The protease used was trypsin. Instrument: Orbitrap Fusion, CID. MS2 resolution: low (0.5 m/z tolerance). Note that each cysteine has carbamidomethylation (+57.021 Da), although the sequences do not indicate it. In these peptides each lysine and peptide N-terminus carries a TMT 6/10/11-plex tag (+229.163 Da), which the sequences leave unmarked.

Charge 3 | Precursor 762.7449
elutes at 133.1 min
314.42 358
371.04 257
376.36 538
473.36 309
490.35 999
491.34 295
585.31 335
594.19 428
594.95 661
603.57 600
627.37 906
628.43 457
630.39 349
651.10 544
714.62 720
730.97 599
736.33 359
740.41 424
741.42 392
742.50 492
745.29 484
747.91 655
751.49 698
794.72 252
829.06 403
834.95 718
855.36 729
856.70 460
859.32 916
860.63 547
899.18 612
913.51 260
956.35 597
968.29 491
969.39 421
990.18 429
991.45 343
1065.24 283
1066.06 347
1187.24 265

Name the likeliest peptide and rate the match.
AITDNDMQSILDLHNK
Estimated confidence: 0.99

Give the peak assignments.
490.35 y2; 859.32 b6; 627.37 y3; 855.36 y5; 714.62 y10(2+); 899.18 b14(2+); 603.57 b9(2+); 956.35 b15(2+); 376.36 y1; 968.29 y6; 628.43 y3 iso1; 740.41 y4; 829.06 y12(2+); 630.39 b4; 585.31 y8(2+); 491.34 y2 iso1; 371.04 y4(2+)